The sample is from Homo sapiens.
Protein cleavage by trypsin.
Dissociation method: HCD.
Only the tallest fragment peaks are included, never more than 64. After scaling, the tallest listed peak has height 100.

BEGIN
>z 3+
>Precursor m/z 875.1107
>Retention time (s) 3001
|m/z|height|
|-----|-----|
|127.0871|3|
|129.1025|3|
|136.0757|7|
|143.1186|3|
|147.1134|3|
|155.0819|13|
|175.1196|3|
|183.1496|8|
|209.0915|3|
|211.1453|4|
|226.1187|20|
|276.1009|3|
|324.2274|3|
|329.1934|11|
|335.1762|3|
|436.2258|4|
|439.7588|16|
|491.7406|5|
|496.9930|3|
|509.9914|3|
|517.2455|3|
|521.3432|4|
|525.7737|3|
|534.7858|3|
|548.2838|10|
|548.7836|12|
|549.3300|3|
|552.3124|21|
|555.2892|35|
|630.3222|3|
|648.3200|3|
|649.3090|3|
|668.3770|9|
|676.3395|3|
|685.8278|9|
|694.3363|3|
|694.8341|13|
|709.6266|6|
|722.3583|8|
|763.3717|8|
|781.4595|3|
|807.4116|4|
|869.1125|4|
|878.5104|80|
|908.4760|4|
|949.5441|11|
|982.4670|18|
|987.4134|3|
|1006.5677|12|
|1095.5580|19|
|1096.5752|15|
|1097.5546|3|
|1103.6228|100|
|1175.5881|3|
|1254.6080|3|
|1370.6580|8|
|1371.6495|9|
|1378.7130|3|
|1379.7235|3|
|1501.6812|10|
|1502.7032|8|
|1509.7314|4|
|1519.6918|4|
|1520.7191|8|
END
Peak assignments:
127.0871: int(PG-CO)
155.0819: int(PG)
175.1196: y1
183.1496: int(PL-CO)
209.0915: b2-H2O
211.1453: int(PL)
226.1187: int(PGA)
276.1009: int(MSG)
324.2274: int(PLL)
329.1934: y3
439.7588: y8++
491.7406: b10-H2O++
517.2455: b6-H2O
548.2838: b11-H2O++
548.7836: b11-H2O++ iso1
552.3124: y11++
555.2892: y5
630.3222: b7-H2O
668.3770: y6
685.8278: b14-H2O++
694.8341: b14++
781.4595: y7
869.1125: precursor-NH3+++
878.5104: y8
949.5441: y9
982.4670: b10-H2O
1006.5677: y10
1095.5580: b11-H2O
1103.6228: y11
1370.6580: b14-H2O
1371.6495: b14-NH3
1378.7130: y14
1379.7235: y14 iso1
1501.6812: b15-H2O
1519.6918: b15
Peptide: EPGPPGLSHQLMSGMPGAPLLPEGPR isolated at M+1
How sure: fairly confident, 90%
PTMs: none
Molecular formula: C115H184N32O34S2
Calculated mass: 2621.3094 Da
Matched intensity: 79%
Backbone bonds with an ion: 11 of 25
Protein: Microtubule-associated protein tau (MAPT, P10636)
Organism: Homo sapiens
Measured neutral mass: 2622.310 Da (M+1 peak)